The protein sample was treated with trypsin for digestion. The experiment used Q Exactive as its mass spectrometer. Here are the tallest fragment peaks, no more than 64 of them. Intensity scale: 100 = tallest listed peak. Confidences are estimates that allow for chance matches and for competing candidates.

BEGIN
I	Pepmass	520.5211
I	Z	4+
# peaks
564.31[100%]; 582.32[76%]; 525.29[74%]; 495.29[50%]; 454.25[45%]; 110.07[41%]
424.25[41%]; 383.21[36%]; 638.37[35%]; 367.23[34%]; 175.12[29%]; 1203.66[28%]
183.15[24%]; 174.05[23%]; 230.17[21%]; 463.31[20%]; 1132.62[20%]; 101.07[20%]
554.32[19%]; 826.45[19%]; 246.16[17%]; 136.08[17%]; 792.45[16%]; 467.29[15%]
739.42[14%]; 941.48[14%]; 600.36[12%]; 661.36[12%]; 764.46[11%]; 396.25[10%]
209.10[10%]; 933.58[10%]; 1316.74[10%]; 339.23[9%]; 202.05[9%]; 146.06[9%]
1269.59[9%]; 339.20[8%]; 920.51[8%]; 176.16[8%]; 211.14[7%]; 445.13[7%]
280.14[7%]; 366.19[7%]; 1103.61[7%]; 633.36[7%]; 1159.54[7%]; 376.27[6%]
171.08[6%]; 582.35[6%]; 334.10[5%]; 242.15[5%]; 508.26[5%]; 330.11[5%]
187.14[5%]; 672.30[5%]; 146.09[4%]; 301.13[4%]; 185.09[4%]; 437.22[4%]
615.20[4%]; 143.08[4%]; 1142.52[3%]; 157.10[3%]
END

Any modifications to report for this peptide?
Yes. To report: a TMT 6/10/11-plex tag on the N-terminus and dioxidation on W8.

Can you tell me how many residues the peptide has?
Length: 17 residues.

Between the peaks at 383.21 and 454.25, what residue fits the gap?
Observed 71.04, residue mass 71.04, matched to alanine (A).

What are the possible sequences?
[TMT6plex]-HGASPLQW[Dioxidation]DSTLAAHAR
Match confidence: 90%
Alternative assignments: none

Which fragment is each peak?
ion	m/z
y1	175.12
y2	246.16
y3	383.21
y4	454.25
y5	525.29
y6	638.37
y7	739.42
y8	826.45
y9	941.48
y10	1159.54
b1	367.23
b2	424.25
b3	495.29
b4	582.32
b6	792.45
b7	920.51
y3-NH3	366.19
y4-NH3	437.22
y5-NH3	508.26
y10-NH3	1142.52
y11-H2O	1269.59
b4-H2O	564.31
b5-H2O	661.36
a1	339.23
a2	396.25
a3	467.29
a4	554.32
a6	764.46
AA internal	143.08
SP-CO internal	157.10
PL-CO internal	183.15
SP internal	185.09
AH internal	209.10
PL internal	211.14
LQ internal	242.15
AAH internal	280.14
W[Dioxidation]D internal	334.10
PLQ internal	339.20
PLQW[Dioxidation]D internal	672.30
immonium Q	101.07
immonium H	110.07
whole tag	230.17

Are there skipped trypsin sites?
No site was missed.

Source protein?
SCP domain-containing protein (NEMVEDRAFT_v1g120998, A7SJW5), residues 16 to 32.

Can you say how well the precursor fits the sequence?
Error in ppm: +2.7 (calculated m/z 520.5197).